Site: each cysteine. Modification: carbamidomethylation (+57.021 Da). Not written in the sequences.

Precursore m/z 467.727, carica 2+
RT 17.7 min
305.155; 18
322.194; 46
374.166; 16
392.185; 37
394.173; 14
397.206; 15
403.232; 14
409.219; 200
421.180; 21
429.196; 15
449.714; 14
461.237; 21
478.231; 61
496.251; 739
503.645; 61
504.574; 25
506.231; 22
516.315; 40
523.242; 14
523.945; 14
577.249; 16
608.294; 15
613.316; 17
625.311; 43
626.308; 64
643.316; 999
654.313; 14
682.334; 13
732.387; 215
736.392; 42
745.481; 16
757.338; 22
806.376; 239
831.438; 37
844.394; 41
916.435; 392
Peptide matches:
1. QYFSSFR [0.99]
Mods: none
Bonds covered: 5 of 6
Protein match: glucan endo-1,3-beta-D-glucosidase (P43SY_009662, A0AAD5LAH7)
Observed mass: 933.439 Da
Residues the ladder does not order: F6-R7
Matched peaks: 322.194 (y(2)), 409.219 (y(3)), 496.251 (y(4)), 643.316 (y(5)), 806.376 (y(6)), 305.155 (y(2)-NH3), 392.185 (y(3)-NH3), 625.311 (y(5)-H2O), 421.180 (b(3)-H2O)

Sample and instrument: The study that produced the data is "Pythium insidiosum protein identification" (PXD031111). The sample derives from Pythium sp. PV So7. The protease used was trypsin. Instrument for these spectra: Bruker Daltonics micrOTOF series.